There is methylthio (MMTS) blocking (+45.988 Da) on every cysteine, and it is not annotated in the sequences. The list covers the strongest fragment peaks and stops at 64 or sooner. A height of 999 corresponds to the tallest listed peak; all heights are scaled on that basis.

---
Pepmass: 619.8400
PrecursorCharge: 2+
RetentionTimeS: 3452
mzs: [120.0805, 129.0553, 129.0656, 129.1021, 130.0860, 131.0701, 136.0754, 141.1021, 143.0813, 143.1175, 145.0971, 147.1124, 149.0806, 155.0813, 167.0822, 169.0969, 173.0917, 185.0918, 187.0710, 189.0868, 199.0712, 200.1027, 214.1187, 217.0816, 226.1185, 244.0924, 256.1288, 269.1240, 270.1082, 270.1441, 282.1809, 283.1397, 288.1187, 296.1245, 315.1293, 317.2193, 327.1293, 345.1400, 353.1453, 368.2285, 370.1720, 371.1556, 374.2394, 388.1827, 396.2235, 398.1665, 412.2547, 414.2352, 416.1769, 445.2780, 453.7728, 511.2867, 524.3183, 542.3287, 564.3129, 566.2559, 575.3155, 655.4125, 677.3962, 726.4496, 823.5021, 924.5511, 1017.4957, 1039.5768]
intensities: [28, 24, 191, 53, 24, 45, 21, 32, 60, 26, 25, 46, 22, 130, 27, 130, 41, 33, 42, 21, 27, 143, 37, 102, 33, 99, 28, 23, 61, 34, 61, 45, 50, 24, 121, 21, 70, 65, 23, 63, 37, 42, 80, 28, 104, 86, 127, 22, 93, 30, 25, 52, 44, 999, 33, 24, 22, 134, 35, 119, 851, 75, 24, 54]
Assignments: 129.0656 b2, 129.1021 y1-H2O, 130.0860 y1-NH3, 141.1021 internal PA-CO, 147.1124 y1, 169.0969 internal PA, 187.0710 internal AD, 189.0868 internal DT-CO, 199.0712 internal DT-H2O, 200.1027 b3, 217.0816 internal DT, 226.1185 internal PAG, 244.0924 internal GAD, 270.1082 internal ADT-H2O, 270.1441 internal TPA, 282.1809 internal PAI, 283.1397 internal PAGG, 288.1187 internal ADT, 315.1293 b4, 317.2193 y3, 345.1400 internal GADT, 374.2394 y4, 388.1827 a5, 396.2235 internal PAGGL, 398.1665 b5-H2O, 412.2547 y9++, 416.1769 b5, 445.2780 y5, 453.7728 y10-H2O++, 511.2867 y11-H2O++, 542.3287 y6, 566.2559 b7-H2O, 575.3155 y13-H2O++, 655.4125 y7, 726.4496 y8, 823.5021 y9, 924.5511 y10, 1039.5768 y11
Plausible peptides:
1. AGADTPAIPAGGLK	high, 99%
Mods: none | Molecular formula: C54H91N15O18 | Calculated mass: 1237.6667 Da | Mass error: -1.0 ppm | Share of listed intensity explained: 81% | Bonds covered: 11 of 13 | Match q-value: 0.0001 | Measured neutral mass: 1237.665 Da | Residues whose order the peaks leave open: A1-G2, G12-L13

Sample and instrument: Source organism: Marchantia polymorpha. Peptides were produced with trypsin as the protease. The instrument in this experiment was Orbitrap Exploris 480; ions were fragmented by HCD.